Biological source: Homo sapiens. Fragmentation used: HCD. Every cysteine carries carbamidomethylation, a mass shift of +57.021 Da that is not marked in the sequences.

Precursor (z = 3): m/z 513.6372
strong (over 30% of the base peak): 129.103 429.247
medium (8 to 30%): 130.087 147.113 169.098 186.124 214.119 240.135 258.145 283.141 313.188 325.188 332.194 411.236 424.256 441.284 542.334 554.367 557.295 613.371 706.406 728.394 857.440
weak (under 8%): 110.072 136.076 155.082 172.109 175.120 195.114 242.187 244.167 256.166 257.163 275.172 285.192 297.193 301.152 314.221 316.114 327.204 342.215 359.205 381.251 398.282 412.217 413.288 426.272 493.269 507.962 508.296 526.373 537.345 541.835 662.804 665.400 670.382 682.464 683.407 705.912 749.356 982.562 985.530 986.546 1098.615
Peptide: KGGVVLKEDALPGQK (0.99)
Mods: none; Elemental formula: C68H119N19O21; Theoretical neutral mass: 1537.8828 Da; Matched intensity: 78%; Backbone bonds with an ion: 12 of 14; Source protein: Basigin (BSG, P35613); Protein's organism: Homo sapiens; Measured neutral mass: 1537.890 Da; Order taken from the database: K1-G2, G3-V4
Peak annotations: 129.103 is y1-H2O, 130.087 is y1-NH3, 147.113 is y1, 155.082 is internal PG, 169.098 is b2-NH3, 186.124 is b2, 214.119 is internal GGV, 242.187 is internal LK, 256.166 is internal GVV, 257.163 is y2-H2O, 258.145 is y2-NH3, 275.172 is y2, 283.141 is internal PGQ, 313.188 is internal GGVV, 314.221 is a4, 316.114 is internal EDA, 325.188 is b4-NH3, 332.194 is y3, 342.215 is b4, 411.236 is y4-H2O, 412.217 is y4-NH3, 413.288 is a5, 424.256 is b5-NH3, 429.247 is y4, 441.284 is b5, 493.269 is y9 2+, 507.962 is precursor-NH3 3+, 508.296 is precursor-NH3 3+ 13C, 526.373 is a6, 537.345 is b6-NH3, 542.334 is y5, 554.367 is b6, 613.371 is y6, 682.464 is b7, 728.394 is y7, 857.440 is y8, 985.530 is y9, 1098.615 is y10